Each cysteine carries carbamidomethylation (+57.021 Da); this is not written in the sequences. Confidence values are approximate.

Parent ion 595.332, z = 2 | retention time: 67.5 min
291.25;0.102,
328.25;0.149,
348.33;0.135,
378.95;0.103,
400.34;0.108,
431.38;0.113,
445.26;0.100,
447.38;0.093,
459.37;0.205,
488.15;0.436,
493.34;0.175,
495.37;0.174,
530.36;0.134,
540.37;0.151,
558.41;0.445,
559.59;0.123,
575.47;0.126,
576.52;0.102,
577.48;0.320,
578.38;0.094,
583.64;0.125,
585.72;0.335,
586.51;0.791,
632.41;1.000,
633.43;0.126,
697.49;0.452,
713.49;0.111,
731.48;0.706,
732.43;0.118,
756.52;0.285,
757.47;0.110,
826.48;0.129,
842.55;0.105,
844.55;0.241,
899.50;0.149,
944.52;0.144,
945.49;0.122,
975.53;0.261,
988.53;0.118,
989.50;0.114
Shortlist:
1. LTMIVGQVGSGK: 0.99
Modifications: none
Chemical formula: C51H92N14O16S
Theoretical neutral mass: 1188.6536 Da
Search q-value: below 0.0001
Neutral mass: 1188.649 Da
Interpreted peaks: y7 632.41; precursor-18^2 586.51; y8 731.48; b5 558.41; y10^2 488.15; y10 975.53; y9 844.55; b4 459.37; b5-18 540.37; b3-18 328.25; b9 899.50; y4 348.33; a5 530.36; y7 13C 633.43; y6 575.47; b5 13C 559.59; y8 13C 732.43; a4 431.38; y8-18 713.49; b8 842.55; y3 291.25; y5 447.38

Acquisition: Derived from Magallana gigas. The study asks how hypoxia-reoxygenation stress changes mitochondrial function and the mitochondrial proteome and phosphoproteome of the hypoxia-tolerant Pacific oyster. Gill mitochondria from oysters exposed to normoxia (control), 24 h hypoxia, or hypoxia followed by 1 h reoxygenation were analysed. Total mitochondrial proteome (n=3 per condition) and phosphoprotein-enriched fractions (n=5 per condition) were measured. Sample details: material: gill mitochondria; extract: phosphoprotein-enriched mitochondrial proteins. Protease used: trypsin. Ions fragmented via CID. Low-resolution MS/MS; allow 0.5 m/z on fragment masses.